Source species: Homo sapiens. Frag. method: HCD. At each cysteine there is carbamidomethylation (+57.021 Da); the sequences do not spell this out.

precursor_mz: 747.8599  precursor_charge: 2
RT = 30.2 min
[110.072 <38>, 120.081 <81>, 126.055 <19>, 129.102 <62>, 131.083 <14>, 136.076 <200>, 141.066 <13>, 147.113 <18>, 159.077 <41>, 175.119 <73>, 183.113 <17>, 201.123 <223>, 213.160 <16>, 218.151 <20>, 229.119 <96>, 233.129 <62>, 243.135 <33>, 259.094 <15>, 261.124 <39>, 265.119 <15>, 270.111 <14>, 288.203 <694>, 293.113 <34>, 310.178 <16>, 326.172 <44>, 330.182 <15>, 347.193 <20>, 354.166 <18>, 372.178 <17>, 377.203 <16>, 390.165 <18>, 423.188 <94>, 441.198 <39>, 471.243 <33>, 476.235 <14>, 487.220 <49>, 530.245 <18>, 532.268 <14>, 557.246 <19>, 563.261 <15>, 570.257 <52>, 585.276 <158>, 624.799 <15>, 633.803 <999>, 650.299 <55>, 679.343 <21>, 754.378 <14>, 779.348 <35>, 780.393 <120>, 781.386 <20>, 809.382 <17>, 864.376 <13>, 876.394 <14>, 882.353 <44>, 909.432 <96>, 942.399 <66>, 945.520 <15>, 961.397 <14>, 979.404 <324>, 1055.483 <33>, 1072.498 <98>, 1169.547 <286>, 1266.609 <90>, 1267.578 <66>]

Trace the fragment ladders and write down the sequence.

Precursor at m/z 747.8599 and 2+, hence neutral mass 1493.705 Da.

y series, reading in from the C-terminus, initial value water plus a proton (19.018):
y1 175.119: +156.101 = R
y2 288.203: +113.084 = L/I
y4 532.268: +244.065 = a gap (could be D + E, in either order)
y5 679.343: +147.075 = F
y6 780.393: +101.050 = T
y7 909.432: +129.039 = E
y8 1072.498: +163.066 = Y
y9 1169.547: +97.049 = P
y10 1266.609: +97.062 = P
Last y ion to MH+: 228.10 = a gap (could be D + L/I, or E + V, or M + P, or N + N, in either order)

We read the b series from the N-terminus, starting from a proton (1.007):
b2 229.119: +228.112 = a gap (could be D + L/I, or E + V, or M + P, in either order)
b3 326.172: +97.053 = P

Partial sequence: [228.112 Da]PPYETF[244.065 Da]LR. Leu and Ile weigh the same, so both are written L.

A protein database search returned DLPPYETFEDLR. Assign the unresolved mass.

228.112: DL, 228.111 by calculation
244.065: ED, 244.070 by calculation
Whole peptide: calculated 1493.704 Da, measured 1493.705.

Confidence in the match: 99%
Peaks accounted for: y1 (175.119) | y2 (288.203) | y4 (532.268) | y5 (679.343) | y6 (780.393) | y7 (909.432) | y8 (1072.498) | y9 (1169.547) | y9^2 (585.276) | y10 (1266.609) | y10^2 (633.803) | b2 (229.119) | b3 (326.172) | y10-H2O^2 (624.799) | a2 (201.123) | PY-CO internal (233.129) | PY internal (261.124) | YE-CO internal (265.119) | YE internal (293.113) | PYE internal (390.165) | PPYE internal (487.220) | imm F (120.081) | imm Y (136.076)